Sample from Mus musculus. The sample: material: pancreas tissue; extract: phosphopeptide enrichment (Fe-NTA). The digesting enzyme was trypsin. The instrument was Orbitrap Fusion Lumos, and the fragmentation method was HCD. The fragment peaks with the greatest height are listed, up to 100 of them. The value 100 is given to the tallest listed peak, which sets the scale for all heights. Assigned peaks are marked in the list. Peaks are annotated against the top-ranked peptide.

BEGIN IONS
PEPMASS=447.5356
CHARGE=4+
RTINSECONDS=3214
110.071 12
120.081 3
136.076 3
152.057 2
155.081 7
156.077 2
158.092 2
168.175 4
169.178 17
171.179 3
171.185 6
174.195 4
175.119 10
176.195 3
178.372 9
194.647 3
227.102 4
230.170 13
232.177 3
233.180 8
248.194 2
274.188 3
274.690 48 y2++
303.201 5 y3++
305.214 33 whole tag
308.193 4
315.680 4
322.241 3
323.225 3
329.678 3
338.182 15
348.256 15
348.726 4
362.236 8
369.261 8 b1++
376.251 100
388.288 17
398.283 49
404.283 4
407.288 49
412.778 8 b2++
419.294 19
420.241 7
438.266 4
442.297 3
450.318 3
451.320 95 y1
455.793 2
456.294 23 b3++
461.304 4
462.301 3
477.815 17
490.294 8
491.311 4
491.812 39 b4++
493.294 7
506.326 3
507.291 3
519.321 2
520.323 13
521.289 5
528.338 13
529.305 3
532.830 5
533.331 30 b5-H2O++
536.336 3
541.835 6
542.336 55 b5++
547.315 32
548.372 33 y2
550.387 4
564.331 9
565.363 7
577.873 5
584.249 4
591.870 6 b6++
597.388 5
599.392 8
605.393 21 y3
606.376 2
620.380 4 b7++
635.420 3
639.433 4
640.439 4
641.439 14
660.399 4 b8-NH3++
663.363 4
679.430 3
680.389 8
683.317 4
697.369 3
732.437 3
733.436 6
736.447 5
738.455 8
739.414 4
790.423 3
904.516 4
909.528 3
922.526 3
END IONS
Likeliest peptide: (tmtpro)-K(tmtpro)SSATVGPK(tmtpro) - 0.99
Modified residues: a TMTpro tag on the N-terminus, a TMTpro tag on K1 and a TMTpro tag on K9
Bond coverage: 8 of 8
Source protein: Histone H2AX (H2ax, P27661)
Location: 120-128
Species: Mus musculus
Precursor neutral mass: 1786.113 Da